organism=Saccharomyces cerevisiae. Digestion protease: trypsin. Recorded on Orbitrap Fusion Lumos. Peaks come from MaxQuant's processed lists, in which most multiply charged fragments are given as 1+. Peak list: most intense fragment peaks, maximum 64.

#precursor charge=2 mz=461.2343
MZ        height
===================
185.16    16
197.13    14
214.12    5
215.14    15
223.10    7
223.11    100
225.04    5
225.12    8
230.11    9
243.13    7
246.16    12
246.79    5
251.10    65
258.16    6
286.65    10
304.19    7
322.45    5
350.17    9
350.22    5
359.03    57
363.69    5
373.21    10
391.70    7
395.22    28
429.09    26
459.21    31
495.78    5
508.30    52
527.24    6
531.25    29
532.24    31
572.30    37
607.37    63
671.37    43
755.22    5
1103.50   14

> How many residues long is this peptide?
It contains 7 residues.

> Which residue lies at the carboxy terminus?
Arginine (R).

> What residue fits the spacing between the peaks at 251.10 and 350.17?
The gap equals 99.07 and corresponds to valine (V), which has a residue mass of 99.07.

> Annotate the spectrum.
[(459.21, "y3"), (572.30, "y4"), (286.65, "y4²⁺"), (671.37, "y5"), (251.10, "b2"), (350.17, "b3"), (258.16, "y2-CH4SO"), (395.22, "y3-CH4SO"), (508.30, "y4-CH4SO"), (607.37, "y5-CH4SO"), (223.11, "a2"), (350.22, "int VIH")]

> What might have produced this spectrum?
#1 SYVIHM[+15.9949]R (99%)